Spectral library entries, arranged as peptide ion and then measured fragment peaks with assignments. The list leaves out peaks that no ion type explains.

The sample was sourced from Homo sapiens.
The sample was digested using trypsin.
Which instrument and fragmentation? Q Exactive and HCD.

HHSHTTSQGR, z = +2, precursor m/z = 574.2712
101.0712 [52] "immonium Q"
110.0715 [999] "immonium H"
112.0873 [19] "immonium R-NH3"
158.0935 [19] "y1-NH3+"
175.1191 [129] "y1+"
197.1034 [18] "internal-HS-CO"
225.0984 [183] "internal-HS"
232.1409 [19] "y2+"
247.1306 [148] "a2+"
275.1252 [656] "b2+"
344.1460 [51] "b3-H2O+"
362.1552 [19] "b3+"
496.7341 [51] "y9-H2O++"
505.7424 [132] "y9++"
548.2780 [58] "y5+"
565.2708 [64] "precursor-H2O++"
565.7640 [45] "precursor-NH3++"
649.3293 [107] "y6+"
769.3664 [17] "y7-NH3+"
786.3876 [212] "y7+"
855.4044 [60] "y8-H2O+"
856.3962 [42] "y8-NH3+"
873.4183 [595] "y8+"
1010.4783 [77] "y9+"
Match confidence: very strong